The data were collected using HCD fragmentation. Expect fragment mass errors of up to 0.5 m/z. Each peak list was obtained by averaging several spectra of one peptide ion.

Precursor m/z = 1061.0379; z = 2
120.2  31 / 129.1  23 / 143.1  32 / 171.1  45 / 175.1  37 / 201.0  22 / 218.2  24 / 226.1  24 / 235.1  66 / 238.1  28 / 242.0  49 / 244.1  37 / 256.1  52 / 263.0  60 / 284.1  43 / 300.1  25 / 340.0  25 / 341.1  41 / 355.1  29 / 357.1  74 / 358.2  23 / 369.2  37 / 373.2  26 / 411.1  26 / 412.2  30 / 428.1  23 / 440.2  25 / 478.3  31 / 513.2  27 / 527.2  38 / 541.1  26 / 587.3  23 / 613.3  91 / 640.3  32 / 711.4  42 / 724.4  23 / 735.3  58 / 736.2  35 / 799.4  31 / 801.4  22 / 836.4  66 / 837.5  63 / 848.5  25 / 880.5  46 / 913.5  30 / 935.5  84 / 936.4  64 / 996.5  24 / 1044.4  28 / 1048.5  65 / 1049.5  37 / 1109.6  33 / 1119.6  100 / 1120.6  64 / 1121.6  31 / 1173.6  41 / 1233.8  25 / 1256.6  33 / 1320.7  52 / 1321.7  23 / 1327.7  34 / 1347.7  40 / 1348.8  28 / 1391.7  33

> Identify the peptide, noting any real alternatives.
DFVPSALAFLM[Oxidation]NGEPEIVR
Chance of being right: 0.99

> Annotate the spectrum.
613.3: y5+; 235.1: a2+; 263.0: b2+; 1320.7: y11+; 880.5: y16++; 1173.6: y10+; 175.1: y1+; 369.2: y3-H2O+; 1391.7: y12+; 799.4: y7+; 120.2: imm. F; 913.5: y8+; 587.3: y10++; 1321.7: y11+ iso1; 724.4: y6-H2O+; 801.4: b8+

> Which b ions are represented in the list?
b2 and b8.

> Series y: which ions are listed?
y1, y5, y7, y8, y10, y11, y12 and y16.

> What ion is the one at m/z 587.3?
m/z 587.3 = y10++; the last 10 residues (LMNGEPEIVR), charge 2+.